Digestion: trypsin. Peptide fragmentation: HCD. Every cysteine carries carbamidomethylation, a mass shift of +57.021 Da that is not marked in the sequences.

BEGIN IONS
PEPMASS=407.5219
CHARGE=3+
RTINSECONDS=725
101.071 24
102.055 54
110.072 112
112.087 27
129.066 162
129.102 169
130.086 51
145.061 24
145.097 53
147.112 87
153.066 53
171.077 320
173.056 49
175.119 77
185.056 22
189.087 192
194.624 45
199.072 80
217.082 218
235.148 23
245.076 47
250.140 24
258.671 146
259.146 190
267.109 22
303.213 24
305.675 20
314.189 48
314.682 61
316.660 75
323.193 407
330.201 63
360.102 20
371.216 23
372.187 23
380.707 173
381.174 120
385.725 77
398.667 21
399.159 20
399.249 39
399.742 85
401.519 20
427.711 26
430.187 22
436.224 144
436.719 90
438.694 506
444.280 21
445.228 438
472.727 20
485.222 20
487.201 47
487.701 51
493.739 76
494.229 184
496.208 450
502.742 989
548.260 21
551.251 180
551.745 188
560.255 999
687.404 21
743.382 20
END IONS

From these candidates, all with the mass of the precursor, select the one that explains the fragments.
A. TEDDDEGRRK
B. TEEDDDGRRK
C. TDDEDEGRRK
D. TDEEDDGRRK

C.

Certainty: confident
Fragment assignments: Imm-E = 102.055; Imm-R-NH3 = 112.087; y1-H2O = 129.102; y1-NH3 = 130.086; y1 = 147.112; a2 = 189.087; b2-H2O = 199.072; b2 = 217.082; int. DE = 245.076; y4 2+ = 258.671; y2 = 303.213; y5-H2O 2+ = 314.189; y5-NH3 2+ = 314.682; y5 2+ = 323.193; int. DDE = 360.102; y6 2+ = 380.707; p-H2O 3+ = 401.519; y7-H2O 2+ = 436.224; y7-NH3 2+ = 436.719; y7 2+ = 445.228; y8-H2O 2+ = 493.739; y8-NH3 2+ = 494.229; y8 2+ = 502.742; y9-H2O 2+ = 551.251; y9-NH3 2+ = 551.745; y9 2+ = 560.255; y6-NH3 = 743.382